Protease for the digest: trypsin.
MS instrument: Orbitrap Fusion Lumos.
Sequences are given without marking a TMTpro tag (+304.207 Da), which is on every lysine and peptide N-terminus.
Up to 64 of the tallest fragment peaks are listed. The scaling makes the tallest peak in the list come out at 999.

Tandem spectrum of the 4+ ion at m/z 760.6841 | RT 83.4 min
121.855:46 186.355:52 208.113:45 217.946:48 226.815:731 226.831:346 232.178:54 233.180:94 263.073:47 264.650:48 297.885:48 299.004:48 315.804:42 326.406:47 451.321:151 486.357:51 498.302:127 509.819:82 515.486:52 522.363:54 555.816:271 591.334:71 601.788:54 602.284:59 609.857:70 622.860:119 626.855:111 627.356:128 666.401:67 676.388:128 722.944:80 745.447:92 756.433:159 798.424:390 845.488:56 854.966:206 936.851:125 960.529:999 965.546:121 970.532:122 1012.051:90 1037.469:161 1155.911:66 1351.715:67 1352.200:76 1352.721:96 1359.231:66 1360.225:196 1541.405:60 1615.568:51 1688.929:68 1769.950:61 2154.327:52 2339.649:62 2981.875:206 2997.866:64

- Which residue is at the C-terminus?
  R = arginine.

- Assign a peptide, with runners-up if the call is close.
  1. KEEDAAVEDLLAEVSQPKR [high]

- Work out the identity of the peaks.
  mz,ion
498.302,b(3)(2+)
509.819,y(6)(2+)
555.816,b(4)(2+)
591.334,b(5)(2+)
609.857,y(8)(2+)
626.855,b(6)(2+)
627.356,b(6)(2+) isotope
666.401,y(9)(2+)
676.388,b(7)(2+)
722.944,y(10)(2+)
745.447,internal SQPK
756.433,parent-NH3(4+)
798.424,b(9)(2+)
854.966,b(10)(2+)
965.546,y(15)(2+)
1688.929,y(12)

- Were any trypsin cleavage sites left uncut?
  No cut occurred after K1 and K18, so the count is 2.